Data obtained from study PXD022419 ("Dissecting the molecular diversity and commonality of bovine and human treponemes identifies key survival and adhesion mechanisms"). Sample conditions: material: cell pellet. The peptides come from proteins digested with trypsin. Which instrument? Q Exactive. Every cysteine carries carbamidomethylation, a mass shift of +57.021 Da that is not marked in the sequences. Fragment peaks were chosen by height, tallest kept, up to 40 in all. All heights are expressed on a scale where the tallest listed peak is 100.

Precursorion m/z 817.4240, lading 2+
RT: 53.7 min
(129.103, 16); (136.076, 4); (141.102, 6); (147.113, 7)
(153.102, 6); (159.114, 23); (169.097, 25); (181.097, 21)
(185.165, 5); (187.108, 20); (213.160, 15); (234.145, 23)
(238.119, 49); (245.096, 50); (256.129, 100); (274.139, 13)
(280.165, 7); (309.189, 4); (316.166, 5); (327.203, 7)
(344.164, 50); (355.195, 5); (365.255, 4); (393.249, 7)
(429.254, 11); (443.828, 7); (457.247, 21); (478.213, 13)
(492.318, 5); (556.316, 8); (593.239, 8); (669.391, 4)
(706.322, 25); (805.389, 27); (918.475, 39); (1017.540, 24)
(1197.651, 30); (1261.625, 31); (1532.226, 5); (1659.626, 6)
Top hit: VSSVPM[+15.9949]VIVLDEDSK
Confidence in the match: almost certain, 99%
PTMs: oxidation on M6; Formula: C70H120N16O26S; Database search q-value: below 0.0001; Protein match: Thioredoxin family protein (FUT82_06380, A0A0B7GQA7); Neutral mass: 1632.833 Da; Stretches of unproven order: V1-S2, P5-M6, E12-D13
Identified fragments: 147.113 is y1 | 234.145 is y2 | 478.213 is y4 | 593.239 is y5 | 706.322 is y6 | 805.389 is y7 | 918.475 is y8 | 1017.540 is y9 | 1261.625 is y11 | 187.108 is b2 | 274.139 is b3 | 129.103 is y1-H2O | 169.097 is b2-H2O | 256.129 is b3-H2O | 355.195 is b4-H2O | 159.114 is a2 | 185.165 is internal VI-CO | 213.160 is internal VI | 245.096 is internal PM[+15.9949] | 344.164 is internal VPM[+15.9949] | 457.247 is internal PM[+15.9949]VI | 556.316 is internal PM[+15.9949]VIV